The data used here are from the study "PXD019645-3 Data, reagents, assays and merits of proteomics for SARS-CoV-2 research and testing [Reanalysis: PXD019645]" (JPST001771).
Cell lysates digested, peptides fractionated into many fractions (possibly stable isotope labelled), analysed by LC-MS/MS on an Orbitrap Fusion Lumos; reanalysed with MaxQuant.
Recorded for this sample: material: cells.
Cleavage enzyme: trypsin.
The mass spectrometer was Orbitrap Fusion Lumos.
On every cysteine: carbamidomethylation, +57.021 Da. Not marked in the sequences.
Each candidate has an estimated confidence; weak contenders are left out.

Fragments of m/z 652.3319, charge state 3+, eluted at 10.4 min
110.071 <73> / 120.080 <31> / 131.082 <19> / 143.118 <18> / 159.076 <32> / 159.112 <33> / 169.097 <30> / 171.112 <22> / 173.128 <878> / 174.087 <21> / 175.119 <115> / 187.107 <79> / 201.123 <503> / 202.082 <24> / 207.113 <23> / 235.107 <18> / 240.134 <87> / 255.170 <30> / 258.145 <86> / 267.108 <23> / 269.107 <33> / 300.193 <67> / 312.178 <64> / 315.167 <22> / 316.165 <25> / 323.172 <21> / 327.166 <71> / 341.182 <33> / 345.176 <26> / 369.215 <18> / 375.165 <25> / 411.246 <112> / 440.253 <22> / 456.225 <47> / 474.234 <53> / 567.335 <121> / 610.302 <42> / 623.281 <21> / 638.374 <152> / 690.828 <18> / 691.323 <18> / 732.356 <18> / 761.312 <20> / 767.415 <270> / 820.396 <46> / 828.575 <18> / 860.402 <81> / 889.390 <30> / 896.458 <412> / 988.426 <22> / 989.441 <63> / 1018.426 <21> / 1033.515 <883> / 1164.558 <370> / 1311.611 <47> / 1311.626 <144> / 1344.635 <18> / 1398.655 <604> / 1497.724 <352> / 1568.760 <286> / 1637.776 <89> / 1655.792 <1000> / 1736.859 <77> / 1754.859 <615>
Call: SLVSAVSFMHEEAGVVHR, very strong, 99%
Theoretical neutral mass: 1953.9731 Da
Error: +0.4 ppm
Share of listed intensity explained: 91%
Precursor neutral mass: 1953.974 Da
Assigned peaks: 1655.792 -> y15, 1033.515 -> y9, 173.128 -> a2, 1754.859 -> y16, 1398.655 -> y12, 201.123 -> b2, 896.458 -> y8, 1164.558 -> y10, 1497.724 -> y13, 1568.760 -> y14, 767.415 -> y7, 638.374 -> y6, 1311.626 -> y11, 567.335 -> y5, 175.119 -> y1, 411.246 -> y3, 1637.776 -> y15-H2O, 240.134 -> int VSA-H2O, 258.145 -> int VSA, 187.107 -> int VS, 1736.859 -> y16-H2O, 110.071 -> imm. H, 300.193 -> b3, 312.178 -> y2, 159.112 -> int VS-CO, 269.107 -> int MH, 159.076 -> int SA, 120.080 -> imm. F, 169.097 -> int VS-H2O, 345.176 -> int SAVS, 207.113 -> int SF-CO, 267.108 -> int HE, 171.112 -> int AV, 440.253 -> b5-H2O, 131.082 -> int SA-CO, 369.215 -> b4-H2O, 143.118 -> int AV-CO, 691.323 -> y12-NH3++, 235.107 -> int SF, 690.828 -> y12-H2O++